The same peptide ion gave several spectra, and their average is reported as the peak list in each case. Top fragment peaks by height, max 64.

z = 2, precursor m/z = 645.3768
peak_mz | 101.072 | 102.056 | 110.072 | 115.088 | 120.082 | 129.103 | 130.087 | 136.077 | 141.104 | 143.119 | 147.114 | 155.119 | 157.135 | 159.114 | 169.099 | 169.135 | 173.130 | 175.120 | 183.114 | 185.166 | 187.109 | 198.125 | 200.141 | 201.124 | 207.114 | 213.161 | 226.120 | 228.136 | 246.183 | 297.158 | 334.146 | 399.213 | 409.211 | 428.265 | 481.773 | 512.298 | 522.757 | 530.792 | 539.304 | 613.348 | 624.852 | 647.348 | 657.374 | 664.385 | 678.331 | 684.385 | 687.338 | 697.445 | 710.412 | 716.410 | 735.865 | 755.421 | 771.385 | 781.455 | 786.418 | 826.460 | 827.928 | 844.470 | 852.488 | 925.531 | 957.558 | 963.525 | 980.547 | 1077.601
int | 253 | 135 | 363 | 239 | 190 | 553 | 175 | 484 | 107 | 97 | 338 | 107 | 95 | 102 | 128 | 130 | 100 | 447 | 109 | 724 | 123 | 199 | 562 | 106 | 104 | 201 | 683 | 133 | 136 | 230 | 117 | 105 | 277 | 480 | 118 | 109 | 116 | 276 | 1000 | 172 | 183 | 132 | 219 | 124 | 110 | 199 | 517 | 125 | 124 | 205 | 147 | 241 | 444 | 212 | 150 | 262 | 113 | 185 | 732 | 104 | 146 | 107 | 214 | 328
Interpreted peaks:
y1+ 147.114
y2+ 246.183
y6+ 710.412
y7+ 781.455
y8+ 852.488
y9+ 980.547
y10+ 1077.601
y10++ 539.304
b2+ 213.161
b8+ 844.470
y1-H2O+ 129.103
y1-NH3+ 130.087
y9-NH3+ 963.525
y9-H2O++ 481.773
y10-NH3++ 530.792
a2+ 185.166
int(PQA) 297.158
Imm-Q 101.072
Imm-Y 136.077
Proposed sequence: VIPQAATYSLVK
Posterior probability: 0.99
Also possible: none close
Chemical formula: C60H100N14O17
Monoisotopic mass: 1288.7391 Da
Intensity explained: 41%
Cleavages seen: 8 of 11

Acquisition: The sample was sourced from Escherichia coli. The experiment used HCD for fragmentation.